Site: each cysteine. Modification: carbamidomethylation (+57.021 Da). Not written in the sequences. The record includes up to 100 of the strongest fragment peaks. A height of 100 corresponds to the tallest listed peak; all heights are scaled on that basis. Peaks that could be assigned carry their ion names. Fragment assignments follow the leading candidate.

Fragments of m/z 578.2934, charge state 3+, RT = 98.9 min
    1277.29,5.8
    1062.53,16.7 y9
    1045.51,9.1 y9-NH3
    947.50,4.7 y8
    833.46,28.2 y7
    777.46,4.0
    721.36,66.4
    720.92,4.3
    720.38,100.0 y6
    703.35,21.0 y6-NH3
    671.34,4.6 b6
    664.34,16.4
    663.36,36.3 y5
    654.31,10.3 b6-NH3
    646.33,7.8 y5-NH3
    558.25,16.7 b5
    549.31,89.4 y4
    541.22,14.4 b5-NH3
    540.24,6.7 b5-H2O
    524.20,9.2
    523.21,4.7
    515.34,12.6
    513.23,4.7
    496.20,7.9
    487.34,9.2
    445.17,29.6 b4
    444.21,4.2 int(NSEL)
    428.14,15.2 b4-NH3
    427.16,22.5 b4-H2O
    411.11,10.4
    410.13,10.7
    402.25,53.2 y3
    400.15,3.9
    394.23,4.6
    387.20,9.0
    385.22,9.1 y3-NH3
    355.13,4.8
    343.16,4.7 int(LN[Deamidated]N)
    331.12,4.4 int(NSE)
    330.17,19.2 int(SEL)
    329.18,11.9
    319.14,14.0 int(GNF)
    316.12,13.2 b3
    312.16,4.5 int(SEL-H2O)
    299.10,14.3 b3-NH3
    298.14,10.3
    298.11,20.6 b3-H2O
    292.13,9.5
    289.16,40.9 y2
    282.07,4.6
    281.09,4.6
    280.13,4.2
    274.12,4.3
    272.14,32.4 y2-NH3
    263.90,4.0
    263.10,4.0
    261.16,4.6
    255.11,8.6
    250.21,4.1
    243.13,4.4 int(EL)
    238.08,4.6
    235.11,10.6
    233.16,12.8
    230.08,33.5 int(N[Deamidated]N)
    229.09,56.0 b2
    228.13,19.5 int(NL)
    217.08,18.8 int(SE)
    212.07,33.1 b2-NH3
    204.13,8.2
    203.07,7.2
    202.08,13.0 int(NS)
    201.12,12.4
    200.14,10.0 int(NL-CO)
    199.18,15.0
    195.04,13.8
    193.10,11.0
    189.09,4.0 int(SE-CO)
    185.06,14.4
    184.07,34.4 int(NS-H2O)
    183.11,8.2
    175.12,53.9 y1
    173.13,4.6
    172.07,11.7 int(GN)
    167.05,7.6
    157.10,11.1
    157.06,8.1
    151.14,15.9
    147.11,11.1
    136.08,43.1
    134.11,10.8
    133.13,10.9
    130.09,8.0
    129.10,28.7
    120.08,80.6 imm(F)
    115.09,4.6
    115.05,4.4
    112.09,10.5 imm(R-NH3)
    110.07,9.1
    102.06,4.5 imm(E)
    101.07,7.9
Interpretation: NNSELLN[Deamidated]NLGNFINR 0.85; NNSELLNN[Deamidated]LGNFINR 0.15
Mods: deamidation on N7
Chemical formula: C73H117N23O26
Precursor error: +2.5 ppm
Bonds covered: 13 of 14
Protein: Methionine--tRNA ligase, cytoplasmic (MARS1, P56192)
Location: 642-656
Neutral mass: 1731.858 Da
Order not fixed by the main ion series: none

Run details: The sample was obtained from Homo sapiens. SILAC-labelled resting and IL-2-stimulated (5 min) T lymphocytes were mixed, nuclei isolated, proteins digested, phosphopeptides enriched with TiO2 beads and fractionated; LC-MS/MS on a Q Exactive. Recorded for this sample: material: T lymphocyte nuclei; extract: TiO2 phosphopeptide enrichment; silac mix: resting vs IL-2 stimulated 5 min. Proteolysis: trypsin. Peptide fragmentation: HCD.